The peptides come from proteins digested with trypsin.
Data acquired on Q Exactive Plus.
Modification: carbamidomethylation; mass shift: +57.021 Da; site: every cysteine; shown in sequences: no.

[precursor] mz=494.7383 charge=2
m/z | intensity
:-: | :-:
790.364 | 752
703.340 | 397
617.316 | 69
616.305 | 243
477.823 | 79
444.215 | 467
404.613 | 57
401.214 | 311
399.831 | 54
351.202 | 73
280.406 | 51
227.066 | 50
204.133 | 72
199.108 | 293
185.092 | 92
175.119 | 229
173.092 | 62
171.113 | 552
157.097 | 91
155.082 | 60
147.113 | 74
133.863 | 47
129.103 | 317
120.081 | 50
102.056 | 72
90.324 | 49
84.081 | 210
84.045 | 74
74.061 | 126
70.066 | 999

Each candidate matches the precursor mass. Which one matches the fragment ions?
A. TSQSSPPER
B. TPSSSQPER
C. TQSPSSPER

TPSSSQPER (B).

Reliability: confident
Assigned peaks: y1 (175.119) | y3 (401.214) | y5 (616.305) | y6 (703.340) | y7 (790.364) | y8^2 (444.215) | b2 (199.108) | a1 (74.061) | a2 (171.113) | internal-PS-CO (157.097) | internal-PS (185.092) | immonium P (70.066) | immonium E-H2O (84.045) | immonium E (102.056)